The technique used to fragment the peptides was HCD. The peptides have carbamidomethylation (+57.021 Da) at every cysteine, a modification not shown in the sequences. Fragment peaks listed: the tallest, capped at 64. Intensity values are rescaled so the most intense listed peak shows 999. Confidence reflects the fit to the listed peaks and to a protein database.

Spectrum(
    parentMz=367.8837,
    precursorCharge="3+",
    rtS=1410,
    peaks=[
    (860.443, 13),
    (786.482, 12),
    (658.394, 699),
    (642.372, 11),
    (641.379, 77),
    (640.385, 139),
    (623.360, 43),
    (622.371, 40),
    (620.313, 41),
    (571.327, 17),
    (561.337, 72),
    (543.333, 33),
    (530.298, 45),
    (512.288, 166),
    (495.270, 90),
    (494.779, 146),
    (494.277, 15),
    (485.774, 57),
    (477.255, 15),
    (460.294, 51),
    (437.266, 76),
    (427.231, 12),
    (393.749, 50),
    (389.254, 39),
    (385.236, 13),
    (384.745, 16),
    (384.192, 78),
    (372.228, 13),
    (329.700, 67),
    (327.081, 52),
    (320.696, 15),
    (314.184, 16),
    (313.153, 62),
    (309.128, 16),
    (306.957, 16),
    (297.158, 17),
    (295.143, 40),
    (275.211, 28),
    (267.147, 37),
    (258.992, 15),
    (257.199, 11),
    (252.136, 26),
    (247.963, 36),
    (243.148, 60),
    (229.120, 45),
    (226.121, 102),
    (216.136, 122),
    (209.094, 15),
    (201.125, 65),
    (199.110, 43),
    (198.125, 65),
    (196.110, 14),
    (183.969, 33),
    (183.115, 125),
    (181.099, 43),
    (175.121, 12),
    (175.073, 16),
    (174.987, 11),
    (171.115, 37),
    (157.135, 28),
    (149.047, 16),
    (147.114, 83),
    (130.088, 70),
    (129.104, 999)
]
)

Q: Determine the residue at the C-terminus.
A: Lysine, written K.

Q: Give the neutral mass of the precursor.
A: Take the m/z, subtract 1.00728, multiply what remains by 3, and you get 1100.629 Da.

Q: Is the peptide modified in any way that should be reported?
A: No, none to report.

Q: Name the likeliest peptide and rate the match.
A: LDSKPTANKK
Certainty: 99%

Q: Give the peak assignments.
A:
y1-H2O: 129.10
y6: 658.39
PTANK internal: 512.29
y9^2+: 494.78
y6-H2O: 640.39
y1: 147.11
PTAN internal: 384.19
y8^2+: 437.27
y5: 561.34
y1-NH3: 130.09
y6^2+: 329.70
a2: 201.13
y9-H2O^2+: 485.77
y4: 460.29
y7^2+: 393.75
b2: 229.12
y3: 389.25
y5-H2O: 543.33
y2: 275.21
ANK internal: 314.18
y7-H2O^2+: 384.75
y6-H2O^2+: 320.70
y3-NH3: 372.23
y7-NH3^2+: 385.24
y2-H2O: 257.20